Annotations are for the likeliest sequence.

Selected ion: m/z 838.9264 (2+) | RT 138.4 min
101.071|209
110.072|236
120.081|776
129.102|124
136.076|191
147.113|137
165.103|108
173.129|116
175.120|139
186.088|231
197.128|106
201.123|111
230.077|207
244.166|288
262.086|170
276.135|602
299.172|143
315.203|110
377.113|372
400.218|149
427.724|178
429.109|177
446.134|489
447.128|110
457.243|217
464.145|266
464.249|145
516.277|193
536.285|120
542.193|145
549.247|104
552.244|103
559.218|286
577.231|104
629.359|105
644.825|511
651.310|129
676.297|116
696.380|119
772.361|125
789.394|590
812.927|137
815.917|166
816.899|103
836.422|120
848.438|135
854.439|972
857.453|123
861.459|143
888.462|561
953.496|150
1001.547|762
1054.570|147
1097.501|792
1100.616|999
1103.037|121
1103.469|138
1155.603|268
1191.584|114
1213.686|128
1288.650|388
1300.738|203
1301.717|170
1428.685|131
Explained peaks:
- 147.113: y1 +K
- 244.166: y2 +P
- 315.203: y3 +A
- 516.277: y5 +SN
- 629.359: y6 +L
- 1001.547: y9 +LVC(+57.02)
- 1100.616: y10 +V
- 1300.738: y12 +SI
- 230.077: b2 +DN
- 377.113: b3 +M(+15.99)
- 464.145: b4 +S
- 577.231: b5 +I
- 676.297: b6 +V
- 129.102: y1-H2O
- 446.134: b4-H2O
- 559.218: b5-H2O
- 772.361: b7-NH3
Proposed peptide: DNM(+15.99)SIVLVC(+57.02)LSNAPK
Probability: 90%
Mods: oxidation on M3 and carbamidomethylation on C9
Chemical formula: C70H121N19O24S2
Calculated mass: 1675.8273 Da
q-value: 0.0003
From protein: Protein phosphatase 1B (PPM1B, A0A8V0ZE41)
Taxon: Gallus gallus
Neutral mass: 1675.838 Da
Order not fixed by the main ion series: D1-N2, L7-C9, S11-N12

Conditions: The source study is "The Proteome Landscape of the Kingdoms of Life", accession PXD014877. A survey of the proteomes of about 100 taxonomically diverse organisms from all kingdoms of life (bacteria, archaea, protists, fungi, plants, animals), measured with one standardized workflow using a microstructured chromatography column. Eukaryotic digests were split into 8 high-pH reversed-phase fractions, while prokaryotes were measured as single runs. The data are used to compare proteome composition across species and to train peptide property prediction. The proteins were cleaved with trypsin. Which instrument and fragmentation? Q Exactive and HCD.